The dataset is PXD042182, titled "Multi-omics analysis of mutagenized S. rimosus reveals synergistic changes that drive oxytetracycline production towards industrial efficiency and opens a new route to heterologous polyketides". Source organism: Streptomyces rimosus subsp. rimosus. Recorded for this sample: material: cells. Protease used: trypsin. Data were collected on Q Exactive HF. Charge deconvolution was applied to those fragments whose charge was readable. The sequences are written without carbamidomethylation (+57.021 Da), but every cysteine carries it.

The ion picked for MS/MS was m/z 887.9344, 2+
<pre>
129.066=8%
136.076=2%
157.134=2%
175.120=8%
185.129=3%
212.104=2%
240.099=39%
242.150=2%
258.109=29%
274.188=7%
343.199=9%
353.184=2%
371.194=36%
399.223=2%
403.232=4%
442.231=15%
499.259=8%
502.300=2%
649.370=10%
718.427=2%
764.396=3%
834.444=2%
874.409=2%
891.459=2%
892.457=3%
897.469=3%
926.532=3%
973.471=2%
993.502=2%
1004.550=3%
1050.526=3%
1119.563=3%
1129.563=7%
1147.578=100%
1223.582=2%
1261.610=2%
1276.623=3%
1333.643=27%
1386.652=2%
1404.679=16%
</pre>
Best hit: (ac)-SQIAGEPGTQDFVEVR
ID confidence: confident
Modifications: acetylation on the N-terminus | Chemical formula: C76H119N21O28 | Calculated mass: 1773.8533 Da | Mass error: +0.5 ppm | Matched intensity: 89% | Backbone bonds with an ion: 14 of 15 | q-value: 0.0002 | Neutral mass: 1773.854 Da | Residues whose order the peaks leave open: S1-Q2
Peak assignments:
1147.58 y10
240.10 b2-H2O
371.19 b3
258.11 b2
1333.64 y12
1404.68 y13
442.23 b4
649.37 y5
343.20 a3
129.07 int. AG
175.12 y1
274.19 y2
1129.56 y10-H2O
403.23 y3
764.40 y6
1276.62 y11
1050.53 y9
185.13 int. IA
892.46 y7
993.50 y8
353.18 b3-H2O
502.30 y4
157.13 int. IA-CO
242.15 int. QI